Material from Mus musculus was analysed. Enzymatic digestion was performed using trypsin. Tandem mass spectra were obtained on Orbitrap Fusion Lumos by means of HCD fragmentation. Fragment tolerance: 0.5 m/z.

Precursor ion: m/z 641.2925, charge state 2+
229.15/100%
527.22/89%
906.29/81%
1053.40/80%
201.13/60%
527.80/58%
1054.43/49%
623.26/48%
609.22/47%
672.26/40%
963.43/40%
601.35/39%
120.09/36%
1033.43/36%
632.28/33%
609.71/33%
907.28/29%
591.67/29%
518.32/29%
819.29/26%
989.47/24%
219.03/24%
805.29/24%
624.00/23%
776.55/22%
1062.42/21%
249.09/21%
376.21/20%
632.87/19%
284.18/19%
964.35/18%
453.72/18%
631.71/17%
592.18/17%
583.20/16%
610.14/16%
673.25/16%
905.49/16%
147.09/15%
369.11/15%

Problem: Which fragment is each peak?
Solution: {"229.15": "b(2)", "527.22": "y(9)++", "906.29": "y(8)", "1053.40": "y(9)", "201.13": "a(2)", "1054.43": "y(9) isotope", "672.26": "y(6)", "601.35": "y(5)", "120.09": "imm. F", "632.28": "parent-H2O++", "907.28": "y(8) isotope", "591.67": "y(10)++", "518.32": "y(9)-H2O++", "819.29": "y(7)", "376.21": "b(3)", "284.18": "y(2)", "453.72": "y(8)++", "592.18": "b(5)-H2O", "673.25": "y(6) isotope", "147.09": "y(1)"}

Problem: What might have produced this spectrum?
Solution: VEFSM[Oxidation]ASETHK - confident, 99%

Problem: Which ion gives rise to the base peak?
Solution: The peak at m/z 229.15 is b(2): the first 2 residues (VE), charge 1+.

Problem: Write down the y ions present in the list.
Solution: y1, y2, y5, y6, y7, y8, y9 and y10.

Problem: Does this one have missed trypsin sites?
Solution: Count: 0.

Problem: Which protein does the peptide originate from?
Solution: Poly(U)-binding-splicing factor PUF60 (Puf60, Q3UEB3), residues 522 to 532.